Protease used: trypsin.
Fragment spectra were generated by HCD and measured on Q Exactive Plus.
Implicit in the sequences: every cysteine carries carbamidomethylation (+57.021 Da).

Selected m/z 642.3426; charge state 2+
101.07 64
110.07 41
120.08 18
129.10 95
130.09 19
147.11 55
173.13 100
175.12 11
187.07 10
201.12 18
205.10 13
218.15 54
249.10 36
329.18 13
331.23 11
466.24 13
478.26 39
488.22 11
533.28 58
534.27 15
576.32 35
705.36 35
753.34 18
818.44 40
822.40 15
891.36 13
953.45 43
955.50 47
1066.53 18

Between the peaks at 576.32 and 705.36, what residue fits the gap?
Measured gap 129.04 versus residue mass 129.04: a match to glutamate (E).

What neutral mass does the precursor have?
The m/z less the proton mass (1.00728), all multiplied by 2, is 1282.671 Da.

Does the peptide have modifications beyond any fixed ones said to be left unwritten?
Nope.

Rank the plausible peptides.
TVQHLEGGMLAK (near certain, 99%)

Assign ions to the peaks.
y1 (147.11), y2 (218.15), y3 (331.23), y6 (576.32), y7 (705.36), y8 (818.44), y9 (955.50), y9(2+) (478.26), b2 (201.12), b3 (329.18), b4 (466.24), b8 (822.40), b9 (953.45), b10 (1066.53), y1-H2O (129.10), y1-NH3 (130.09), y10-H2O(2+) (533.28), a2 (173.13), internal EG (187.07), immonium Q (101.07), immonium H (110.07)

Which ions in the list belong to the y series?
y1, y2, y3, y6, y7, y8 and y9.